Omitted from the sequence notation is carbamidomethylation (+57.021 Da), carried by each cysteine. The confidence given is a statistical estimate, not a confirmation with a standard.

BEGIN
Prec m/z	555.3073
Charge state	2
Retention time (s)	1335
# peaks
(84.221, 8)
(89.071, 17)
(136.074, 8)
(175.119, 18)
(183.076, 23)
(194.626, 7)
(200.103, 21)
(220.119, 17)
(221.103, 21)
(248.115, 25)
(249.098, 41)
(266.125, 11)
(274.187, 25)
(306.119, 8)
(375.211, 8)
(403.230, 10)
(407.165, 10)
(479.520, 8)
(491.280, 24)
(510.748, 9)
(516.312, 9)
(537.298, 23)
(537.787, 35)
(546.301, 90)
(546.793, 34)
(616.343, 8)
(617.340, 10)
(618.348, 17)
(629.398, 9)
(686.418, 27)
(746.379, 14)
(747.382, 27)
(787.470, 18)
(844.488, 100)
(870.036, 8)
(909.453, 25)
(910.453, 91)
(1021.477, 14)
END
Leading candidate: QHGTGLIEVR
Match probability: 0.99
Lower-ranked matches: none close
Mods: none
Intensity explained: 52%
Protein's organism: Toxoplasma gondii
Neutral mass: 1108.600 Da
Stretches of unproven order: none
Fragment ions:
* 175.119 = y(1)
* 248.115 = b(2)-H2O
* 249.098 = b(2)-NH3
* 266.125 = b(2)
* 274.187 = y(2)
* 306.119 = b(3)-NH3
* 403.230 = y(3)
* 407.165 = b(4)-NH3
* 491.280 = y(9)++
* 516.312 = y(4)
* 546.301 = precursor-H2O++
* 546.793 = precursor-NH3++
* 629.398 = y(5)
* 686.418 = y(6)
* 787.470 = y(7)
* 844.488 = y(8)

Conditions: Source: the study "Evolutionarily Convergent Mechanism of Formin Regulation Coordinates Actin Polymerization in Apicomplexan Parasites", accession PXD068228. The origin of the sample is Toxoplasma gondii ME49. Conditions of this sample: strain: ME49; extract: in-gel tryptic digest. Proteins were subjected to digestion with trypsin. Spectra were acquired on Orbitrap Eclipse.